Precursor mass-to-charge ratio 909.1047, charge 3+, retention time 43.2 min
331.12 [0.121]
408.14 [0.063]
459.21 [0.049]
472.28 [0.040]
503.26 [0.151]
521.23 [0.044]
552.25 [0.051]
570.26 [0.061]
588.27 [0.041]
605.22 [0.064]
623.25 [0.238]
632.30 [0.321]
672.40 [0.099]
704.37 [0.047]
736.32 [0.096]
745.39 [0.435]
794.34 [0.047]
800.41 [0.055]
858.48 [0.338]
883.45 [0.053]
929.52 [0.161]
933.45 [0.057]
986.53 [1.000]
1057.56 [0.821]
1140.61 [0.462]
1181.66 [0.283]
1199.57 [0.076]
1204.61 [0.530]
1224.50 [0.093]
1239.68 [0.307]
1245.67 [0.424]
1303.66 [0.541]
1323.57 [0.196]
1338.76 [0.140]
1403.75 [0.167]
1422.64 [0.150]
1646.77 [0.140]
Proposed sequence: SQDYEIGDGTTGVVVM(ox)AGALLEQAER - 90%
PTMs: oxidation on M16; Chemical formula: C114H185N31O44S; Mass error: +0.4 ppm; Matched intensity: 72%; Backbone bonds with an ion: 12 of 25; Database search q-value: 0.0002; Precursor neutral mass: 2724.292 Da; Stretches of unproven order: S1-D3, Y4-I6, G7-G12, G18-A19, Q23-R26
Identified fragments:
ion	m/z
b3	331.12
int. DYE	408.14
y4	503.26
int. DYEI	521.23
b5-H2O	605.22
y5	632.30
b6	736.32
y6	745.39
y7	858.48
y9	986.53
y10	1057.56
y11-CH4SO	1140.61
y11	1204.61
b12	1224.50
y12-CH4SO	1239.68
y12	1303.66
b13	1323.57
b14	1422.64

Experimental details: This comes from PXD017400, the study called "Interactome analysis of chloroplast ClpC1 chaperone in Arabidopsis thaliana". Sample: Arabidopsis thaliana. Sample details: material: rosette leaf, StrepTactin affinity eluate. Cleaved with trypsin. Recorded on Q Exactive.